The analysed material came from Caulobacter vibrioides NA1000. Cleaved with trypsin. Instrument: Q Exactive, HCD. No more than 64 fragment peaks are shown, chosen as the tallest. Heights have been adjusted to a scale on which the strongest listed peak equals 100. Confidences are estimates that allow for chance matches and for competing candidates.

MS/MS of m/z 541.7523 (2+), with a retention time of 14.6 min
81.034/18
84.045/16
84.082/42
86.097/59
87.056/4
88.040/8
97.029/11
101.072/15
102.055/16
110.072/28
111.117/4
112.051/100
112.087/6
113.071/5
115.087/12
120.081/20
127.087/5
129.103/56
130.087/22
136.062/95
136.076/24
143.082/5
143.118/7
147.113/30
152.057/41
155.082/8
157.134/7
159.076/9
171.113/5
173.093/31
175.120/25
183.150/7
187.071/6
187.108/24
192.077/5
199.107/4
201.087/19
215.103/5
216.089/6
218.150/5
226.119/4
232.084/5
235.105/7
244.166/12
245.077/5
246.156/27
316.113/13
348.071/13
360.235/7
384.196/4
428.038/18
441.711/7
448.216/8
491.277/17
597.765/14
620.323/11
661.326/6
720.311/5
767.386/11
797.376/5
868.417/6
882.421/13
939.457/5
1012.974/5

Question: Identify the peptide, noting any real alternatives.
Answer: AEDFEGMRK, 99%

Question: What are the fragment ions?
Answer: 147.113: y1, 491.277: y4, 620.323: y5, 767.386: y6, 384.196: y6^2, 882.421: y7, 441.711: y7^2, 201.087: b2, 316.113: b3, 129.103: y1-H2O, 130.087: y1-NH3, 173.093: a2, 84.045: E-H2O immonium, 84.082: K-NH3 immonium, 88.040: D immonium, 102.055: E immonium, 112.087: R-NH3 immonium, 120.081: F immonium